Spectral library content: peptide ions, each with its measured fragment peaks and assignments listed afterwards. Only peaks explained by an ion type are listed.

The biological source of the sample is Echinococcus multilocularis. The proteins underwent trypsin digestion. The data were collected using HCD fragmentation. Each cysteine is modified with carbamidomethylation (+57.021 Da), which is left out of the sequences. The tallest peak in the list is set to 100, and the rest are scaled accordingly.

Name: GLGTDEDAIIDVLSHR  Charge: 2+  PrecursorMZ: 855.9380
131.082=7(internal-GT-CO) 143.118=38(a2)
159.077=10(internal-GT) 171.113=25(b2)
175.119=31(y1) 217.082=8(internal-TD)
228.134=13(b3) 245.077=11(internal-DE)
312.179=13(y2) 329.181=7(b4)
360.104=10(internal-DED) 399.210=35(y3)
426.198=9(b5-H2O) 431.141=9(internal-DEDA)
512.295=32(y4) 555.238=8(b6-H2O)
611.363=56(y5) 670.269=8(b7-H2O)
726.389=64(y6) 741.303=13(b8-H2O)
839.474=100(y7) 952.559=51(y8)
1023.596=46(y9) 1138.622=36(y10)
1267.661=18(y11) 1382.694=19(y12)
How sure: very high, 99%

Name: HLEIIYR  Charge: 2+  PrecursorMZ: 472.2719
86.097=18(Imm-L/I) 110.072=100(Imm-H)
112.088=3(Imm-R-NH3) 136.076=6(Imm-Y)
158.092=3(y1-NH3) 175.119=21(y1)
215.138=4(internal-LE-CO) 223.155=41(a2)
243.133=7(internal-LE) 251.150=24(b2)
321.155=8(y2-NH3) 338.181=3(y2)
356.218=5(internal-LEI) 362.182=6(b3-H2O)
380.194=4(b3) 434.239=3(y3-NH3)
451.269=2(y3) 493.277=3(b4)
564.349=12(y4) 675.380=3(y5-H2O)
693.394=29(y5) 806.476=19(y6)
How sure: very high, 99%

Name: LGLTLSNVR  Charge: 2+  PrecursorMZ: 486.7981
72.082=6(Imm-V) 86.097=100(Imm-L/I)
143.118=8(a2) 171.113=11(b2)
173.129=4(internal-LS-CO) 175.119=12(y1)
183.113=3(internal-LS-H2O) 187.144=7(internal-LT-CO)
201.123=3(internal-LS) 215.139=5(internal-LT)
367.234=3(b4-H2O) 475.262=18(y4)
588.347=16(y5) 689.395=24(y6)
802.482=3(y7) 859.498=9(y8)
How sure: very high, 99%

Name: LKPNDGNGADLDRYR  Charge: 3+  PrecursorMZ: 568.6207
136.076=99(Imm-Y) 175.119=46(y1)
304.161=27(b6-H2O^2) 338.182=12(y2)
361.699=13(y5^2) 488.227=16(y13^3)
494.283=14(y3) 683.312=34(y12^2)
722.394=21(y5) 723.319=22(y13-NH3^2)
731.836=100(y13^2)
How sure: very high, 99%

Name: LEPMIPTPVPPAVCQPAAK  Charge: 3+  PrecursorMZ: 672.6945
147.113=20(y1) 169.097=16(internal-PA)
169.133=23(internal-PV-CO) 197.129=12(internal-PV)
201.105=12(internal-PM-CO) 201.124=44(y2-NH3)
215.139=18(a2) 218.150=14(y2)
229.100=36(internal-PM) 243.134=17(b2)
342.184=22(internal-PMI) 386.240=17(y4)
395.228=23(internal-PTPV) 471.246=33(y9^2)
519.774=100(y10^2) 540.286=12(internal-PMIPT)
584.311=14(b5) 653.307=17(internal-PPAVCQ)
674.328=18(y6) 773.403=13(y7)
844.432=12(y8) 941.488=32(y9)
1038.538=42(y10)
How sure: very high, 99%